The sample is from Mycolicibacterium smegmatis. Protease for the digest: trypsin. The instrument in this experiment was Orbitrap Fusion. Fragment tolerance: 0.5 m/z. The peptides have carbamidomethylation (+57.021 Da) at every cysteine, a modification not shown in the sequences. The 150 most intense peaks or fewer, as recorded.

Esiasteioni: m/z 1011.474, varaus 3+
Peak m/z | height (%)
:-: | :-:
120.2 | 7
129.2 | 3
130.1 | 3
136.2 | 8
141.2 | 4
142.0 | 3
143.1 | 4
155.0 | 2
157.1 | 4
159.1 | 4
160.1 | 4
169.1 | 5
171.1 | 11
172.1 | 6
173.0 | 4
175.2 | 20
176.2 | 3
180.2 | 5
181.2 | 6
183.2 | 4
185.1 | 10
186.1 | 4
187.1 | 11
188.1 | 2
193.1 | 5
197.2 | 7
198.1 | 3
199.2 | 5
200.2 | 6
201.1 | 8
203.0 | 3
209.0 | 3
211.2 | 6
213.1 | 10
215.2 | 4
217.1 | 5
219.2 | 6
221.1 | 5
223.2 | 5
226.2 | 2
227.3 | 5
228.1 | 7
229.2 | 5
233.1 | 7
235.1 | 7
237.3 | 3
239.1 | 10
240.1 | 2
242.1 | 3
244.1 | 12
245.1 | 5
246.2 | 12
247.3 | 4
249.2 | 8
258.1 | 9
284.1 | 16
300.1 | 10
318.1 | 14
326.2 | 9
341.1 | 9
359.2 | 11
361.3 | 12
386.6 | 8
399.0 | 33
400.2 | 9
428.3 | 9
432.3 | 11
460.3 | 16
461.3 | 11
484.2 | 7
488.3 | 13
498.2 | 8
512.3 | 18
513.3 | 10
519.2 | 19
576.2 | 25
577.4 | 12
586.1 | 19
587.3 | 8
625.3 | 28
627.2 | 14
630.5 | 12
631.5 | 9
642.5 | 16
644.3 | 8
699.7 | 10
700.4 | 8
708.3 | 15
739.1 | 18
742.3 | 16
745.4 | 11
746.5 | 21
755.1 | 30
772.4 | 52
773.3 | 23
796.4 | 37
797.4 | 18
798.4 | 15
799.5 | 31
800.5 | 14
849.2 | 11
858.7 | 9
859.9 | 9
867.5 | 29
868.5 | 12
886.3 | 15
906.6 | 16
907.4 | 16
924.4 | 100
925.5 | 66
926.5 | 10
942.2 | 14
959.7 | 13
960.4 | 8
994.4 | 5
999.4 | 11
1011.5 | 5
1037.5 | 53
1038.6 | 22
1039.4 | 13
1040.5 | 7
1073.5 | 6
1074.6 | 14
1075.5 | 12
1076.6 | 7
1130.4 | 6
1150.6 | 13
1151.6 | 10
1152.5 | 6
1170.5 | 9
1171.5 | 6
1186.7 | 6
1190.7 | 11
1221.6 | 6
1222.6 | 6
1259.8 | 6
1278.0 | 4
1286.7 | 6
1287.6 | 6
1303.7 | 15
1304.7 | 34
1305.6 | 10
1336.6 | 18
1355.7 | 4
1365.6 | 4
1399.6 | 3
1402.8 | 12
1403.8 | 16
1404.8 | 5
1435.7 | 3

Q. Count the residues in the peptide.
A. The peptide is 29 residues long.

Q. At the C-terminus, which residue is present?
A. Arginine, written R.

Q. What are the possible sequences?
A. NHM[+15.9949]IIM[+15.9949]PDADLDQAVDALIGAGYGSAGER
Match confidence: very high

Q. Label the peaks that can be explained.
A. Y immonium 136.2; y1 175.2; b2-NH3 235.1; b3 or y8(2+) 399.0; y4 432.3; b4 512.3; y5 519.2; y6 576.2; y6+i 577.4; b5 625.3; b11(2+) 642.5; b6 772.4; b6+i 773.3; y8 796.4; y8+i 797.4; b14(2+) 799.5; y9 867.5; y9+i 868.5; b16(2+) 906.6; y10-NH3 907.4; y10 924.4; y10+i 925.5; b17(2+) 942.2; y11 1037.5; y11+i 1038.6; y12 1150.6; y12+i 1151.6; b10 1170.5; b10+i 1171.5; y13 1221.6; y14 or b26(2+) 1336.6; y15 1435.7